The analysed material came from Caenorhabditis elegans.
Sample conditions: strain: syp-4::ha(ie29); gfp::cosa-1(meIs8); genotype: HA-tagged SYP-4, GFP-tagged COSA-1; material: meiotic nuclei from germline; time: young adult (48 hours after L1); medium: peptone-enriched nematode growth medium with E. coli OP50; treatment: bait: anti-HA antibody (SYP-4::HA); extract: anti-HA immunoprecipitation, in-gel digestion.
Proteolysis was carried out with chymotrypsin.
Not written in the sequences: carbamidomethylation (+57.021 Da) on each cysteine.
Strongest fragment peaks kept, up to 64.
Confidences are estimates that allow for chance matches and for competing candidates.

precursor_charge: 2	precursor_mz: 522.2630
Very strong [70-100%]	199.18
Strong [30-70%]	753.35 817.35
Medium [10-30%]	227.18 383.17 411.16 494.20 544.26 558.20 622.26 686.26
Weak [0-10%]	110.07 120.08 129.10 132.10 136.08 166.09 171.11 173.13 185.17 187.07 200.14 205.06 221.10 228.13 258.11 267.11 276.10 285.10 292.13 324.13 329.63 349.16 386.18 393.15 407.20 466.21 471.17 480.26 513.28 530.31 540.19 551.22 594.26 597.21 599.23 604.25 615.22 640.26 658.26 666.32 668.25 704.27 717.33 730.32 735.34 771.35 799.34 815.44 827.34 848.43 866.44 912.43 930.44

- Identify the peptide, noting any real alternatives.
  LISGEHM[+15.9949]GAL [99%]

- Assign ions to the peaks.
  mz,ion
199.18,a2
817.35,y8
753.35,y8-CH4SO
411.16,internal SGEH
227.18,b2
544.26,y5
480.26,y5-CH4SO
799.34,y8-H2O
110.07,immonium H
930.44,y9
730.32,y7
866.44,y9-CH4SO
132.10,y1
285.10,internal HM[+15.9949]
666.32,y7-CH4SO
276.10,internal M[+15.9949]GA
187.07,internal GE
324.13,internal GEH
848.43,b9-CH4SO
912.43,b9
205.06,internal M[+15.9949]G
407.20,y4
267.11,internal EH
471.17,internal GEHM[+15.9949]